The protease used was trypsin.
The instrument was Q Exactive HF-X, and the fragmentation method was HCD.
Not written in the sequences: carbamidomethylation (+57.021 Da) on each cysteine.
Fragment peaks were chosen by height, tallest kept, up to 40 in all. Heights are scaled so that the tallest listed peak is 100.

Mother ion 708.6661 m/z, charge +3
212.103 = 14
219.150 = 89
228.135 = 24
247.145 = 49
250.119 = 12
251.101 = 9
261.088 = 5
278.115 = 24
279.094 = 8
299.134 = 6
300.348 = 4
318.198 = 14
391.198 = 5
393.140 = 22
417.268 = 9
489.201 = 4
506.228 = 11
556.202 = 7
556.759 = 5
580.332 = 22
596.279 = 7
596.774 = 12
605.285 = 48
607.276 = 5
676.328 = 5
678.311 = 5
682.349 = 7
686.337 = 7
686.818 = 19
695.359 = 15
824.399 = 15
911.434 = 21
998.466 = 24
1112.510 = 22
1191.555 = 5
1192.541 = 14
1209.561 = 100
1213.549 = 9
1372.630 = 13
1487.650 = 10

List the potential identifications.
FVINYDYPNSSEDYVHR[+6.0201]
P(correct): 99%
Competing matches: none

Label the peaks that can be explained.
1209.561 y10 | 219.150 a2 | 247.145 b2 | 605.285 y10^2 | 278.115 internal NY | 998.466 y8 | 228.135 internal IN | 393.140 internal NYD | 580.332 y4 | 1112.510 y9 | 911.434 y7 | 686.818 y11^2 | 695.359 y5 | 824.399 y6 | 318.198 y2 | 1192.541 y10-NH3 | 212.103 internal PN | 1372.630 y11 | 250.119 internal NY-CO | 596.774 y10-NH3^2 | 506.228 internal INYD | 1487.650 y12 | 417.268 y3 | 1213.549 b10 | 596.279 y10-H2O^2 | 556.202 internal NYDY | 299.134 internal PNS | 1191.555 y10-H2O | 556.759 y9^2 | 391.198 internal INY

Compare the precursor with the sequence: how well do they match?
The m/z should be 708.6637 in theory, so the error is +3.4 ppm.